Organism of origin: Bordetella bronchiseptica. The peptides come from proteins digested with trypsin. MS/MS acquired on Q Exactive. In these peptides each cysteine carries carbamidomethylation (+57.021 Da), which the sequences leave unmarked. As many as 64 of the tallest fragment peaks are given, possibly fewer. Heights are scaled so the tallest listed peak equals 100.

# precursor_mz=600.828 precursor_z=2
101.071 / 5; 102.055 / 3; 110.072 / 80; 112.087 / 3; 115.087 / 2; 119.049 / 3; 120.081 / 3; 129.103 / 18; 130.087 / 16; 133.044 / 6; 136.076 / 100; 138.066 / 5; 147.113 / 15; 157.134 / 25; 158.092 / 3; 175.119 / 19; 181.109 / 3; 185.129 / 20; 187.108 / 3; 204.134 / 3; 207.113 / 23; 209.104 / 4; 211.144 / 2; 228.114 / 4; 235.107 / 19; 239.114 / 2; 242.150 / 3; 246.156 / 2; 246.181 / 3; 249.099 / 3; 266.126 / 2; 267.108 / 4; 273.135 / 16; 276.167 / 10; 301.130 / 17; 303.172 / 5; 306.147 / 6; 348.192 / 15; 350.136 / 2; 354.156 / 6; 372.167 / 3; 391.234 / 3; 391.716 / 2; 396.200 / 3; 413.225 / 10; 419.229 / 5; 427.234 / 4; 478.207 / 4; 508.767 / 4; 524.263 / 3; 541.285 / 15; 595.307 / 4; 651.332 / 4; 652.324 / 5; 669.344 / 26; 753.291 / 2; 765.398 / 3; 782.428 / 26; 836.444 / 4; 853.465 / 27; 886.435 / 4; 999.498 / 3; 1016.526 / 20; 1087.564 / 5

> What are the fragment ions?
101.071: imm Q, 110.072: imm H, 112.087: imm R-NH3, 136.076: imm Y, 157.134: a2, 158.092: y1-NH3, 175.119: y1, 185.129: b2, 207.113: internal AY-CO, 235.107: internal AY, 239.114: internal HT, 242.150: internal LQ, 266.126: internal QH, 276.167: y2, 306.147: internal AYA, 348.192: b3, 391.234: a4, 391.716: y6++, 396.200: y3-NH3, 413.225: y3, 419.229: b4, 427.234: y7++, 508.767: y8++, 524.263: y4-NH3, 541.285: y4, 651.332: y5-H2O, 652.324: y5-NH3, 669.344: y5, 765.398: y6-NH3, 782.428: y6, 836.444: y7-NH3, 853.465: y7, 999.498: y8-NH3, 1016.526: y8, 1087.564: y9

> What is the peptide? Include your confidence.
#1 LAYALQQHTR (confidence 99%)

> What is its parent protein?
3-hydroxyisobutyryl-CoA hydrolase (L490_2434, A0ABR4RGW6), residues 304 to 313.

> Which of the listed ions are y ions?
y1, y2, y3, y4, y5, y6, y7, y8 and y9.